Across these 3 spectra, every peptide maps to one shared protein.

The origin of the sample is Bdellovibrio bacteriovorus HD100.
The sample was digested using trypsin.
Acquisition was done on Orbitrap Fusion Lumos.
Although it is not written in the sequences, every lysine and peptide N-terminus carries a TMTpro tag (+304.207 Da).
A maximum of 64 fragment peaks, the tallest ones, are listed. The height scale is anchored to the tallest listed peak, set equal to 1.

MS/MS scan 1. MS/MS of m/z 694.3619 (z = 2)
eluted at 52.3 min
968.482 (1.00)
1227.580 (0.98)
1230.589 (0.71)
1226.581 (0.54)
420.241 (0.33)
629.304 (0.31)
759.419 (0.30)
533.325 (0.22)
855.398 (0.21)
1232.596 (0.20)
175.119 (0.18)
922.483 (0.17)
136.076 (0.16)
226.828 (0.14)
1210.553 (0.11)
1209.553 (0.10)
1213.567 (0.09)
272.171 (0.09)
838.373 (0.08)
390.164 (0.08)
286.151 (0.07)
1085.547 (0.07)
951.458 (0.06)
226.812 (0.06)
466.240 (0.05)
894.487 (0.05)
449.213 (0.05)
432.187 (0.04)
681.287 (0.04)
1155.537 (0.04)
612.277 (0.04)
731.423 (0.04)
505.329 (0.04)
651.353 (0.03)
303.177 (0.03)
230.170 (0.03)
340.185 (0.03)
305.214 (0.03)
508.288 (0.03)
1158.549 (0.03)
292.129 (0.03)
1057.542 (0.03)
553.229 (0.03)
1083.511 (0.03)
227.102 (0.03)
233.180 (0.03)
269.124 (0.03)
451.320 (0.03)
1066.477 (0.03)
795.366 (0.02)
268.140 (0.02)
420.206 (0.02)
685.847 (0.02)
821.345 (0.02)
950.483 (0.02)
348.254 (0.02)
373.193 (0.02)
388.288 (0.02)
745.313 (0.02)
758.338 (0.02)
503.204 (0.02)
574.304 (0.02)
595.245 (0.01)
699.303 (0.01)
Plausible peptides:
  DLPEYYQR	very high
Ions assigned: 175.119 = y1 +R, 303.177 = y2 +Q, 466.240 = y3 +Y, 629.304 = y4 +Y, 855.398 = y6 +PE, 968.482 = y7 +L, 420.241 = b1 +D, 533.325 = b2 +L, 759.419 = b4 +PE, 922.483 = b5 +Y, 1085.547 = b6 +Y, 286.151 = y2-NH3, 449.213 = y3-NH3, 612.277 = y4-NH3, 838.373 = y6-NH3, 951.458 = y7-NH3, 505.329 = a2, 731.423 = a4, 894.487 = a5, 685.847 = parent-NH3++, 227.102 = internal PE, 292.129 = internal YQ, 340.185 = internal LPE, 390.164 = internal PEY, 553.229 = internal PEYY, 681.287 = internal PEYYQ, 136.076 = Imm-Y, 305.214 = tag ion

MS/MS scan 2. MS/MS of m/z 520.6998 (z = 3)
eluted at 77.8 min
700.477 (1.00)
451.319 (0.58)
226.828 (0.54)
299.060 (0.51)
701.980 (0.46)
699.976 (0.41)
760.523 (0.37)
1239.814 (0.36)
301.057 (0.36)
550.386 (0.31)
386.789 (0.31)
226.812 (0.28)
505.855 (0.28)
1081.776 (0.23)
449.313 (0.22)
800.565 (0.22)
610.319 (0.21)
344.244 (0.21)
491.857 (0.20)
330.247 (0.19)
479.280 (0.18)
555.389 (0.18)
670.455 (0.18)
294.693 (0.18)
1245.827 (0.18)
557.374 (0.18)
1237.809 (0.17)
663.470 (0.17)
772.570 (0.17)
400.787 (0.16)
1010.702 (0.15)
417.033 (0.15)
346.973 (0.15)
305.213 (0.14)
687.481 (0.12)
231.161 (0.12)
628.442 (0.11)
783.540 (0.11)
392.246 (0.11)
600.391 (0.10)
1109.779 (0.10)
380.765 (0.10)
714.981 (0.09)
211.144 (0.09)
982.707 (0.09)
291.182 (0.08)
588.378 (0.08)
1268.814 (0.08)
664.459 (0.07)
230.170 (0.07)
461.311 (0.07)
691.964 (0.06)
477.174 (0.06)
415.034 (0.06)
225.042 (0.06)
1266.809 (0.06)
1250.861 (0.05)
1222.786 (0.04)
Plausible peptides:
  RLIIPLVK	very high
Ions assigned: 451.319 = y1 +K, 550.386 = y2 +V, 663.470 = y3 +L, 760.523 = y4 +P, 380.765 = y4++, 461.311 = b1 +R, 231.161 = b1++, 687.481 = b3 +LI, 344.244 = b3++, 800.565 = b4 +I, 400.787 = b4++, 449.313 = b5++ +P, 1010.702 = b6 +L, 505.855 = b6++, 1109.779 = b7 +V, 555.389 = b7++, 557.374 = b2-NH3, 670.455 = b3-NH3, 783.540 = b4-NH3, 772.570 = a4, 982.707 = a6, 1081.776 = a7, 305.213 = tag ion

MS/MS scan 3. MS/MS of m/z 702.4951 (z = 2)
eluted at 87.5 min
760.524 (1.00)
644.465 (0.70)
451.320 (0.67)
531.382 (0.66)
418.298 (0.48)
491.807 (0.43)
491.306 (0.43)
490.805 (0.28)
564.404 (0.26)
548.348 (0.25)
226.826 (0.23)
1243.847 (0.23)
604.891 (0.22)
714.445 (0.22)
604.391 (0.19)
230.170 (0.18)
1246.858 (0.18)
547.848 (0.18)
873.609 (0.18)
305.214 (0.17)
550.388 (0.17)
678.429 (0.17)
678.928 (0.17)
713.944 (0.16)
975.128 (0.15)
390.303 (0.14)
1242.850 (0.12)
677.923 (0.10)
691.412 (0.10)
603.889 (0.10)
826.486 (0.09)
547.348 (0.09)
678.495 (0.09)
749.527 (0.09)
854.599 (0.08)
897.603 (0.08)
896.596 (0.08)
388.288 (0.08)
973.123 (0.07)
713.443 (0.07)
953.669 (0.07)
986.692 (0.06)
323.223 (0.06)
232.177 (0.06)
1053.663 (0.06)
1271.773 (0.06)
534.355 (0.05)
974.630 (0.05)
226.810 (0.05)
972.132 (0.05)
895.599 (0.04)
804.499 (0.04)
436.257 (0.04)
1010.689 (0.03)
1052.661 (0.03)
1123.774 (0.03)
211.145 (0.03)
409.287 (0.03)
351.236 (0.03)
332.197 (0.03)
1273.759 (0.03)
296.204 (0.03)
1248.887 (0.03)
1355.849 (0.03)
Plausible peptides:
  LIIPLVK	high
Ions assigned: 451.320 = y1 +K, 550.388 = y2 +V, 760.524 = y4 +PL, 873.609 = y5 +I, 986.692 = y6 +I, 418.298 = b1 +L, 531.382 = b2 +I, 644.465 = b3 +I, 854.599 = b5 +PL, 953.669 = b6 +V, 390.303 = a1, 211.145 = internal IP, 305.214 = tag ion

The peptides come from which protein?
Ubiquinone/menaquinone biosynthesis protein (Bd2350, Q6MKN8).

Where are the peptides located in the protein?
DLPEYYQR (130-137), RLIIPLVK (172-179), LIIPLVK (173-179).

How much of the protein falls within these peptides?
They cover 16 of 356 residues (4%).